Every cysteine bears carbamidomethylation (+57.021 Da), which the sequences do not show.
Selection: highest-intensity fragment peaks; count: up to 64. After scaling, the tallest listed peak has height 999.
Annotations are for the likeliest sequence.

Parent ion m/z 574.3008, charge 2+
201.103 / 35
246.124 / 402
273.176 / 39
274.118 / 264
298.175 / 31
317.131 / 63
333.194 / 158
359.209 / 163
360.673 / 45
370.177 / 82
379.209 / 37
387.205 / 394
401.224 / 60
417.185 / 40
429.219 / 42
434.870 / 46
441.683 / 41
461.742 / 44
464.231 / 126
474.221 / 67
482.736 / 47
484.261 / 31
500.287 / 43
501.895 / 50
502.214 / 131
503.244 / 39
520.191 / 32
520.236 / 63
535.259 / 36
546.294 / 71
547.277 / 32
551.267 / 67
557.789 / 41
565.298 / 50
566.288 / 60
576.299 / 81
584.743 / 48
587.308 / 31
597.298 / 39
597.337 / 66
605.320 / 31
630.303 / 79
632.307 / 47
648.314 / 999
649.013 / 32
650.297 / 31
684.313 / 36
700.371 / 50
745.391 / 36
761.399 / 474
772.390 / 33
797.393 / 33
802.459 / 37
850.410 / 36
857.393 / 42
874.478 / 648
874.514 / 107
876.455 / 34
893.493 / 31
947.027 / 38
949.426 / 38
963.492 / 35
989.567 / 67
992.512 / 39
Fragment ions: 333.19 is y2, 464.23 is y3, 551.27 is y4, 648.31 is y5, 761.40 is y6, 874.48 is y7, 274.12 is b2, 387.21 is b3, 500.29 is b4, 597.34 is b5, 630.30 is y5-H2O, 797.39 is b7-H2O, 246.12 is a2, 359.21 is a3, 565.30 is prec-H2O++, 298.18 is LPS internal
Candidate: CLLLPSMWK
Certainty: confident, 99%
PTMs: only the fixed ones | Monoisotopic mass: 1146.5930 Da | Precursor mass error: -5.1 ppm | Protein: GT1-family glycosyltransferase (CCNA_00469, A0A0H3C3T2)

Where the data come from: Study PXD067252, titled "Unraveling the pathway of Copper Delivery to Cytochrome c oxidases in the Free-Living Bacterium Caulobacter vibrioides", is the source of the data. Species of origin: Caulobacter vibrioides NA1000. Sample details: strain: NA1000; material: whole cells. The digesting enzyme was trypsin. Spectra from timsTOF Pro.